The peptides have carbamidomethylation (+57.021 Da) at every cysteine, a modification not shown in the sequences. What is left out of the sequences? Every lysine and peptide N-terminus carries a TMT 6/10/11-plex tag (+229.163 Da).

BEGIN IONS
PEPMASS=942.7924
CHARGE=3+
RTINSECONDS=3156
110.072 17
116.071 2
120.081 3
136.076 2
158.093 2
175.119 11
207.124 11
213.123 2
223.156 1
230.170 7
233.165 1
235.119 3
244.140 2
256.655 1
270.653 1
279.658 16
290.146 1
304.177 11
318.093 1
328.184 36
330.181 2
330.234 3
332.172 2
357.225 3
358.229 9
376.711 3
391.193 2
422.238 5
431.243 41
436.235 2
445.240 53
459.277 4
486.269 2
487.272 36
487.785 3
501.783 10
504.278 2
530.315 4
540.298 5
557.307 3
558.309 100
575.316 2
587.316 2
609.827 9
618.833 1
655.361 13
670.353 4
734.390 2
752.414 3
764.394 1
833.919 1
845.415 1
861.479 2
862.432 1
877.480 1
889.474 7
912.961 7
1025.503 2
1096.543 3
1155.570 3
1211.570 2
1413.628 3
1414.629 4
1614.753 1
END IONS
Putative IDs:
1. QEAPPHIFSISDN[+0.9840]AYQFM[+15.9949]LTDR - medium, 80%
2. QEAPPHIFSISDNAYQ[+0.9840]FM[+15.9949]LTDR - very low, 5%
Precursor neutral mass: 2825.355 Da
Fragment matches for the first candidate:
| m/z | ion |
|---|---|
| 175.119 | y1 |
| 290.146 | y2 |
| 391.193 | y3 |
| 504.278 | y4 |
| 358.229 | b1 |
| 487.272 | b2 |
| 558.309 | b3 |
| 655.361 | b4 |
| 752.414 | b5 |
| 889.474 | b6 |
| 445.240 | b6²⁺ |
| 501.783 | b7²⁺ |
| 575.316 | b8²⁺ |
| 618.833 | b9²⁺ |
| 833.919 | b13²⁺ |
| 158.093 | y1-NH3 |
| 486.269 | y4-H2O |
| 587.316 | y5-CH4SO |
| 1025.503 | y8-CH4SO |
| 1096.543 | y9-CH4SO |
| 1211.570 | y10-CH4SO |
| 1413.628 | y12-CH4SO |
| 540.298 | b3-H2O |
| 436.235 | b6-H2O²⁺ |
| 609.827 | b9-H2O²⁺ |
| 330.234 | a1 |
| 459.277 | a2 |
| 530.315 | a3 |
| 861.479 | a6 |
| 207.124 | internal PH-CO |
| 235.119 | internal PH |
| 318.093 | internal SDN[+0.9840] |
| 332.172 | internal PPH |
| 110.072 | imm. H |
| 120.081 | imm. F |
| 136.076 | imm. Y |
| 230.170 | tag ion |
| 1414.629 | y12-CH4SO+i |

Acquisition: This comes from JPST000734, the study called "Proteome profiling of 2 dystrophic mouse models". Sample: Mus musculus. Sample details: strain: C57BL/6 background; material: tibialis anterior muscle; health: mixed: healthy and Duchenne muscular dystrophy models; multiplexed genotypes: wild type, mdx, mdx52 (3 mice each); fraction: IEF fraction 27. Proteins were cut into peptides with trypsin. The instrument in this experiment was Q Exactive; ions were fragmented by HCD.